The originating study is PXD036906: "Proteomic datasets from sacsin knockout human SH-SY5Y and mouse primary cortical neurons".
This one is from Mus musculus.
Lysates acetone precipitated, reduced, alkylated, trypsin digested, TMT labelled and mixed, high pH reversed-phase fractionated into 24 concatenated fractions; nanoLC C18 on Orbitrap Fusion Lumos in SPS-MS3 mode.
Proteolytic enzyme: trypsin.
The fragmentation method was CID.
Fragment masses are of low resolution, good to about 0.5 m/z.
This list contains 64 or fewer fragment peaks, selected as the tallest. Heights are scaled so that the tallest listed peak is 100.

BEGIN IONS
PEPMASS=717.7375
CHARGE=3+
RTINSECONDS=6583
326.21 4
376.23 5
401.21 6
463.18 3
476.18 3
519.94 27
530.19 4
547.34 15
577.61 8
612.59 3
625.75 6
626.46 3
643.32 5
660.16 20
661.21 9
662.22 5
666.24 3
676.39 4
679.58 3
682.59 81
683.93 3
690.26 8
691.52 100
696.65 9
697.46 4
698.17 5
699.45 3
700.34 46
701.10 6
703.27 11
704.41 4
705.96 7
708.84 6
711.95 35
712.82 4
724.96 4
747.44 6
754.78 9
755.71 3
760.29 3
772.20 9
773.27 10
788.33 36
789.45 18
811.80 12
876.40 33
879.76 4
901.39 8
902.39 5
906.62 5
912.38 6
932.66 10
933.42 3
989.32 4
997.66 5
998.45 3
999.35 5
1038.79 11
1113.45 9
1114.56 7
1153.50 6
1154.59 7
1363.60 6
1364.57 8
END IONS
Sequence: (+229.16)-VFALQPLDHEELELLR
Match confidence: 99%
Chemical formula: C96[13C]4H160N23[15N]O28; Bonds covered: 12 of 15; From protein: Protocadherin alpha-4 (Pcdha4, O88689); Measured neutral mass: 2150.191 Da
Assignments:
| m/z | ion |
|---|---|
| 682.59 | y11++ |
| 788.33 | b5+ |
| 711.95 | prec-H2O+++ |
| 876.40 | b13++ |
| 519.94 | y8++ |
| 660.16 | b4+ |
| 789.45 | b5+ M+1 |
| 547.34 | b3+ |
| 811.80 | b12++ |
| 932.66 | b14++ |
| 754.78 | b11++ |
| 772.20 | y6+ |
| 661.21 | b4+ M+1 |
| 1113.45 | b8+ |
| 901.39 | y7+ |
| 690.26 | b10++ |
| 1114.56 | b8+ M+1 |
| 1363.60 | y11+ |
| 625.75 | b9++ |
| 1153.50 | y9+ |
| 401.21 | y3+ |
| 902.39 | y7+ M+1 |
| 643.32 | y5+ |
| 530.19 | y4+ |
| 476.18 | b2+ |